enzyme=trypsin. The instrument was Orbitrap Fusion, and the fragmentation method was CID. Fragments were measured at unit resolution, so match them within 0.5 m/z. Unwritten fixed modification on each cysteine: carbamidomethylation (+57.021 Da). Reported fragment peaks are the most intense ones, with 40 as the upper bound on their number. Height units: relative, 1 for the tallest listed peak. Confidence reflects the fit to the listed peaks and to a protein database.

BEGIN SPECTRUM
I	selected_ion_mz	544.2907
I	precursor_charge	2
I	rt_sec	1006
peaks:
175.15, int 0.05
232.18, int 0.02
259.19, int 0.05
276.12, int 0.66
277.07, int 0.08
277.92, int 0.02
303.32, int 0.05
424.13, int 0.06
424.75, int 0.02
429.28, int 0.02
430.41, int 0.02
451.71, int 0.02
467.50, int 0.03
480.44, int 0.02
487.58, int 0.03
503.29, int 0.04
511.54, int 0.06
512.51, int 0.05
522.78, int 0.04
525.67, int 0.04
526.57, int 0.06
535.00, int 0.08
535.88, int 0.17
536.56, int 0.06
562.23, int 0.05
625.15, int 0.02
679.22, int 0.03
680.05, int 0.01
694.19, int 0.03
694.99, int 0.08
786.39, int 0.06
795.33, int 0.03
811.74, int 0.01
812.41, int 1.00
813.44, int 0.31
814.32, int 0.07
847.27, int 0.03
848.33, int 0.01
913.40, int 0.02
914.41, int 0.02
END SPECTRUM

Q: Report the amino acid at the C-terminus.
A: Arginine, written R.

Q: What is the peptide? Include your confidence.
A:
* NAALRGNDTR | high

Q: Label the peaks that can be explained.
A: b8 812.41, y2 276.12, b8 isotope 813.44, y2-NH3 259.19, y5 562.23, y1 175.15, b8-NH3 795.33

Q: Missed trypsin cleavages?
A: n = 1; after R5.

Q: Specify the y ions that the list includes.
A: y1, y2 and y5.

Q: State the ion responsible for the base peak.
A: m/z 812.41 is due to b8, that is, the first 8 residues (NAALRGND), charge 1+.

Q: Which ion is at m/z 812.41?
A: That's b8 at m/z 812.41, in other words the first 8 residues (NAALRGND), charge 1+.